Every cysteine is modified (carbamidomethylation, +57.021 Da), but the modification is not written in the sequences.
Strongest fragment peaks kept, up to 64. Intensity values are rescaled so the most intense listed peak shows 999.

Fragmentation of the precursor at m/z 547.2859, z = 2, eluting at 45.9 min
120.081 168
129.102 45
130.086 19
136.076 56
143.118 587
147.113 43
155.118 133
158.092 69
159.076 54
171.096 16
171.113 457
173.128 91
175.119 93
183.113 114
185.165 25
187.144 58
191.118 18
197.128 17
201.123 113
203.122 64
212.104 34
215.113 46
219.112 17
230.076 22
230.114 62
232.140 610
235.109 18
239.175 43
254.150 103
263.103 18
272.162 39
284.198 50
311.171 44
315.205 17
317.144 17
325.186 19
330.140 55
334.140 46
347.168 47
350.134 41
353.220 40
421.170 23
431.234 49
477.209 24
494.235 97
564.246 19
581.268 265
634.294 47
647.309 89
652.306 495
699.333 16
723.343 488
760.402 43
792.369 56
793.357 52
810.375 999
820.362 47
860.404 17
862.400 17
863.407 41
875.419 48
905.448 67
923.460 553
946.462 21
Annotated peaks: 175.119 y1+, 232.140 y2+, 347.168 y3+, 494.235 y4+, 581.268 y5+, 652.306 y6+, 723.343 y7+, 810.375 y8+, 923.460 y9+, 171.113 b2+, 284.198 b3+, 158.092 y1-NH3+, 215.113 y2-NH3+, 330.140 y3-NH3+, 477.209 y4-NH3+, 564.246 y5-NH3+, 634.294 y6-H2O+, 792.369 y8-H2O+, 905.448 y9-H2O+, 353.220 b4-H2O+, 143.118 a2+, 159.076 internal SA, 173.128 internal LS-CO, 183.113 internal LS-H2O, 201.123 internal LS, 212.104 internal SAA-H2O, 230.114 internal SAA, 235.109 internal SF, 254.150 internal LSA-H2O, 263.103 internal FD, 272.162 internal LSA, 317.144 internal SAAS, 350.134 internal SFD, 421.170 internal ASFD, 120.081 Imm-F
Suggested sequence: AVLSAASFDGR
Estimated probability: 99%
Calculated monoisotopic mass: 1092.5564 Da; Precursor mass error: +0.8 ppm; Matched intensity: 84%; Source protein: Protein transport protein Sec31A (SEC31A, O94979); Position in protein: 317-327; Precursor neutral mass: 1092.557 Da

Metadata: The sample originates from Homo sapiens. Dynamic SILAC proteomics measured protein degradation rates in quiescent human primary fibroblasts that were wild type, ATG5 knockout or ATG7 knockout. Cells were labeled with heavy arginine and lysine for 0 to 6 days to compare basal autophagic flux between genotypes. The sample: strain: HCA2-hTert; material: primary fibroblasts; genotype: wild type; treatment: heavy SILAC labeling (13C6 Arg, 13C6 Lys); time: 0 days of labeling; medium: SILAC MEM with 15% dialyzed FBS; setting: confluent quiescent culture. Fragmented using HCD.